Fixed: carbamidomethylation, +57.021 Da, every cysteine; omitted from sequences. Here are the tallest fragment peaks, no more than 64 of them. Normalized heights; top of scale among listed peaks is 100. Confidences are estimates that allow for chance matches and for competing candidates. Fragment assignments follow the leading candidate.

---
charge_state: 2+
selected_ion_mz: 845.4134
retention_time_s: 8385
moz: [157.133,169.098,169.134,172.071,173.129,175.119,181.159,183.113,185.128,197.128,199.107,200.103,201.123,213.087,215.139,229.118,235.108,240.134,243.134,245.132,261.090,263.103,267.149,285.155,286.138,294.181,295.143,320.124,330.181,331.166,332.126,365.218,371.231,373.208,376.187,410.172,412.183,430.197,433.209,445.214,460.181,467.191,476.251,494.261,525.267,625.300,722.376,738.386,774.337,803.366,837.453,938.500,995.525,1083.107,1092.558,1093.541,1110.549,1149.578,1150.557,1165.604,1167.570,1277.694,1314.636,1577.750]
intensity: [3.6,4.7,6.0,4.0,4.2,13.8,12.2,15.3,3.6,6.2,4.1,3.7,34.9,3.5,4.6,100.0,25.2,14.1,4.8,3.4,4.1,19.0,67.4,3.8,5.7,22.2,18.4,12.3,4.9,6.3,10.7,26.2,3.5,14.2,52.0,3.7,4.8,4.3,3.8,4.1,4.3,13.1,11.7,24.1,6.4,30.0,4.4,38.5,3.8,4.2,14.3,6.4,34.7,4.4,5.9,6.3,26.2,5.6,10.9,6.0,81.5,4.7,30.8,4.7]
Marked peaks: 294.181 y2+ +FK; 365.218 y3+ +A; 494.261 y4+ +E; 625.300 y5+ +M; 738.386 y6+ +L; 837.453 y7+ +V; 938.500 y8+ +T; 995.525 y9+ +G; 1110.549 y10+ +D; 1167.570 y11+ +G; 1314.636 y12+ +F; 229.118 b2+ +ID; 376.187 b3+ +F; 476.251 y4-H2O+; 201.123 a2+; 235.108 int. DF-CO; 245.132 int. LM; 261.090 int. ME; 263.103 int. DF; 267.149 int. FF-CO; 295.143 int. FF; 320.124 int. FGD; 332.126 int. MEA; 371.231 int. GTVL; 410.172 int. DFF; 445.214 int. LMEA; 467.191 int. DFFG
Proposed peptide: IDFFGDGTVLMEAFK
How sure: high
Precursor mass error: +0.1 ppm; Share of listed intensity explained: 76%; Bond coverage: 12 of 14; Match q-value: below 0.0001; Protein: ABC transporter, periplasmic substrate-binding protein (SPO2066, Q5LRQ9); Protein positions: 259-273; Observed mass: 1688.812 Da

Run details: Organisms in this study: Alteromonas macleodii and Ruegeria pomeroyi DSS-3. Conditions of this sample: strain: DSS-3; material: cells; medium: acetate. Proteins were proteolysed with trypsin. Data acquired on Orbitrap Fusion.